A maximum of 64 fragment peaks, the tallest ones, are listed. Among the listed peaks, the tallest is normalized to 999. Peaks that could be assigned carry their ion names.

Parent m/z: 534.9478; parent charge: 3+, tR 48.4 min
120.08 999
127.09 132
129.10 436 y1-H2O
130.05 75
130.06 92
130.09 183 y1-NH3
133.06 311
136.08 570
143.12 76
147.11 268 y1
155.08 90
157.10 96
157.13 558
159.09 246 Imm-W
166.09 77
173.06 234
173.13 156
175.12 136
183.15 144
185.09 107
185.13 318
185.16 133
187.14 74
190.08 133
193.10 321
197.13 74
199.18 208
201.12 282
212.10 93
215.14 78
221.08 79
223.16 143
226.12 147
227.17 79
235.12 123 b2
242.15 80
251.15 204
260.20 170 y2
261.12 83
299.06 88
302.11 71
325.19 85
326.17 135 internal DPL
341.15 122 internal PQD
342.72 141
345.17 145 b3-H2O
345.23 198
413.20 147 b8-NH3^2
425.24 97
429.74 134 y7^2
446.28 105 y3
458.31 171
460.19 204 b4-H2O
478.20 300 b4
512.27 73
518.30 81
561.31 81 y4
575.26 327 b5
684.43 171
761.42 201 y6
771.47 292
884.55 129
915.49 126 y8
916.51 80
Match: HPQDPLGPSLDWLK
Chance of being right: 99%
Calculated monoisotopic mass: 1601.8202 Da | Error: +0.9 ppm | Matched intensity: 30% | Bond coverage: 10 of 13 | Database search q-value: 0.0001 | Neutral mass: 1601.822 Da | Peptide ends: one end was not made by the enzyme | Order taken from the database: H1-P2, Q3-D4, S9-L10

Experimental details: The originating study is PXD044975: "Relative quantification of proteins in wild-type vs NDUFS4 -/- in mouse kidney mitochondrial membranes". Sample species: Mus musculus. Sample details: material: kidney mitochondrial membranes; genotype: Ndufs4 knockout (-/-); health: Leigh syndrome model; time: age 4-5 weeks. The sample was digested using trypsin. Instrument used: Q Exactive HF. Fragmentation used: HCD.